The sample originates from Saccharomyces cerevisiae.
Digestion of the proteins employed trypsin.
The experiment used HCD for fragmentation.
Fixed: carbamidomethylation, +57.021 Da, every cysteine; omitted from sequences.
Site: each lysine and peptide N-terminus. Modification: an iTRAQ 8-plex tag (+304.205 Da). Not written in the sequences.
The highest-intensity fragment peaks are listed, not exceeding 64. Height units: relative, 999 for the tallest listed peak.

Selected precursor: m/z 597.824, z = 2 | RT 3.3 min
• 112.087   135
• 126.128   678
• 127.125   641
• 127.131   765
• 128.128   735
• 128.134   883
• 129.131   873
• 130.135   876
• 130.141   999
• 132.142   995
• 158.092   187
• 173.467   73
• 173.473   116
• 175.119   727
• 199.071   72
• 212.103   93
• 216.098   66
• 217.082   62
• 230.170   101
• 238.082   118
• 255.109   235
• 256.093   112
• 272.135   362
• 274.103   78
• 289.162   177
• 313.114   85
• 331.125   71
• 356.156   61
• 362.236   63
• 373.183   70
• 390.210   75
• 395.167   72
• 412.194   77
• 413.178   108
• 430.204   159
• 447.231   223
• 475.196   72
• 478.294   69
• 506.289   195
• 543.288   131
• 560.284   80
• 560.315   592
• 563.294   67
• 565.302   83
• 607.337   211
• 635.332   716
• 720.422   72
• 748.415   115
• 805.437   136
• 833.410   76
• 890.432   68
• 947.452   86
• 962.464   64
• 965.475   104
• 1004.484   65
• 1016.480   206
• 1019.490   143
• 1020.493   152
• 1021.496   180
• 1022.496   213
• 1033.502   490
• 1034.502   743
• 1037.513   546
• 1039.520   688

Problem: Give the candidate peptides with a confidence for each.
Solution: {"GGSEIGTNR": "99%"}

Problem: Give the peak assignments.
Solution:
imm(R-NH3): 112.087
y1-NH3: 158.092
y1: 175.119
internal-GSE-H2O: 256.093
y2-NH3: 272.135
internal-GSE: 274.103
y2: 289.162
b1: 362.236
y3-NH3: 373.183
y3: 390.210
y4-NH3: 430.204
y4: 447.231
a3: 478.294
b3: 506.289
y5-NH3: 543.288
y5: 560.315
a4: 607.337
b4: 635.332
a5: 720.422
b5: 748.415
b6: 805.437
y8: 833.410

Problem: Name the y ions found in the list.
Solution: y1, y2, y3, y4, y5 and y8.

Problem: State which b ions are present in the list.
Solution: b1, b3, b4, b5 and b6.

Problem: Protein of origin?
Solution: ATP-dependent 6-phosphofructokinase subunit beta (PFK2, P16862), residues 650 to 658; it is shared, with other genes numbering 1.

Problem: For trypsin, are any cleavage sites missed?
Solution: None.